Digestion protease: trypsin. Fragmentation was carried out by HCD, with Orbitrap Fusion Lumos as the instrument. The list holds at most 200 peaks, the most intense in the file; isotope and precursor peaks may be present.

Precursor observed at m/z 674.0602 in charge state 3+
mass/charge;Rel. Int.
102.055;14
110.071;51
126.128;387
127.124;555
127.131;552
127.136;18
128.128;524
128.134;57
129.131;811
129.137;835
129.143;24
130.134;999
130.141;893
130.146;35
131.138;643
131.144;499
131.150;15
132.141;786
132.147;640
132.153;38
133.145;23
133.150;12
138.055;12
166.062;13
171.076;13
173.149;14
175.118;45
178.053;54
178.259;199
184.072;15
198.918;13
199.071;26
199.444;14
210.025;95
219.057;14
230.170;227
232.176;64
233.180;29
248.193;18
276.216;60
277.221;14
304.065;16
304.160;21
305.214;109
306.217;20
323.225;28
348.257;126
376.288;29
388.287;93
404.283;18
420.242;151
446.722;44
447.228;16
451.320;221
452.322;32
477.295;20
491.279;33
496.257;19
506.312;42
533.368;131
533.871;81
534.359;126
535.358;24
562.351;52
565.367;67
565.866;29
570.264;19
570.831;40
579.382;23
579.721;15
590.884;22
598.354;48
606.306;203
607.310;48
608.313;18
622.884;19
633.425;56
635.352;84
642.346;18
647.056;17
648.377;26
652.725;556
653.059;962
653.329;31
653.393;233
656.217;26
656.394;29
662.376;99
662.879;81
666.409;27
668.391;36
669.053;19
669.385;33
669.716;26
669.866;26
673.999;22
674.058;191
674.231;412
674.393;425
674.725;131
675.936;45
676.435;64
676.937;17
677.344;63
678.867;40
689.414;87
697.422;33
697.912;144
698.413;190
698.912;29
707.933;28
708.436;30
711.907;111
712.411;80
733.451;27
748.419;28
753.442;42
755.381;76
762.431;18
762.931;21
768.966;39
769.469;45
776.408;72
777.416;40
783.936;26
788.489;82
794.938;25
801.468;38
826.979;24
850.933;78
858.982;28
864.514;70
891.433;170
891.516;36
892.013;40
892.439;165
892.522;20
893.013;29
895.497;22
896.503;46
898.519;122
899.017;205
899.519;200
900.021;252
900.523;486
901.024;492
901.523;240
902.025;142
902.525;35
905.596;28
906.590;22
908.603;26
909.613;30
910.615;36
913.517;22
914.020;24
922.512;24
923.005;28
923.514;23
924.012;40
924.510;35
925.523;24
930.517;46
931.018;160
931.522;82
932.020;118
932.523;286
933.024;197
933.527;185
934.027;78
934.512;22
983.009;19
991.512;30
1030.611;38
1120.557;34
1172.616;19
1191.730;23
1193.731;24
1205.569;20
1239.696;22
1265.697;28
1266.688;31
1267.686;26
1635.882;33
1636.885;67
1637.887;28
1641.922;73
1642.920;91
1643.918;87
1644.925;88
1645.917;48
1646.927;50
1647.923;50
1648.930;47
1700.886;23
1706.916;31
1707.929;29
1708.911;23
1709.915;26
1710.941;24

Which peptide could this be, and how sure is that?
(+304.21)-DADAVDK(+304.21)VM(+15.99)K(+304.21) 99%

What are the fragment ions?
reporter ion 126.128
reporter ion 127.124
reporter ion 127.131
reporter ion 127.136
reporter ion 128.128
reporter ion 128.134
reporter ion 129.131
reporter ion 129.137
reporter ion 129.143
reporter ion 130.134
reporter ion 130.141
reporter ion 130.146
reporter ion 131.138
reporter ion 131.144
reporter ion 131.150
reporter ion 132.141
reporter ion 132.147
reporter ion 132.153
reporter ion 133.145
reporter ion 133.150
tag ion 305.214
tag ion 13C 306.217
b1 420.242
y1 451.320
y1 13C 452.322
b2 491.279
y4-CH4SO^2 533.368
y4-CH4SO^2 13C 533.871
y2-CH4SO 534.359
y2-CH4SO 13C 535.358
y4^2 565.367
y4^2 13C 565.866
y5-CH4SO^2 590.884
y2 598.354
b3 606.306
b3 13C 607.310
b3 13C2 608.313
y5^2 622.884
y3-CH4SO 633.425
parent-CH4SO^3 652.725
parent-CH4SO^3 13C 653.059
parent-CH4SO^3 13C2 653.393
b7^2 662.376
b7^2 13C 662.879
parent^3 674.058
parent^3 13C 674.393
parent^3 13C2 674.725
y7-CH4SO^2 675.936
y7-CH4SO^2 13C 676.435
y7-CH4SO^2 13C2 676.937
b4 677.344
y3 697.422
y7^2 707.933
y7^2 13C 708.436
b8^2 711.907
b8^2 13C 712.411
a5 748.419
b5 776.408
b5 13C 777.416
b6 891.433
b6 13C 892.439

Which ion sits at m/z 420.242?
The ion at m/z 420.242 is b1, corresponding to the first residue (D), charge 1+.

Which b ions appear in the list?
b1, b2, b3, b4, b5, b6, b7 and b8.

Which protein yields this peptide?
Protein S100-A1 (S100a1, P56565), residues 51 to 60.